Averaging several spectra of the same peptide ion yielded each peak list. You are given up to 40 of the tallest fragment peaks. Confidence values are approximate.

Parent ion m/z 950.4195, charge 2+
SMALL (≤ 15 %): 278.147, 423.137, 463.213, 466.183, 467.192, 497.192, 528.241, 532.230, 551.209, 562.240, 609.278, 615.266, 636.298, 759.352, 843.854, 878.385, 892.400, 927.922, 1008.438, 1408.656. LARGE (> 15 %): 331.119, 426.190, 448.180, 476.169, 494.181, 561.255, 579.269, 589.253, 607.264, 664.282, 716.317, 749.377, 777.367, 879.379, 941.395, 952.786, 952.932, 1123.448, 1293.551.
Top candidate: GSADYIGIN(deam)EYTSSYMK (confident)
PTMs: deamidation on N9; Order not fixed by the main ion series: G1-S2, A3-D4, S14-Y15, M16-K17
Identified fragments: 278.147 y2, 331.119 b4, 463.213 int. ADYI, 466.183 a5, 476.169 b5-H2O, 494.181 b5, 528.241 y4, 579.269 a6, 589.253 b6-H2O, 607.264 b6, 615.266 y5, 636.298 a7, 664.282 b7, 716.317 y6, 749.377 a8, 759.352 b8-H2O, 777.367 b8, 878.385 y15++, 879.379 y7, 892.400 b9, 941.395 parent-H2O++, 1123.448 y9, 1293.551 y11

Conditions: The sample is from Zea mays. The experiment used CID for fragmentation.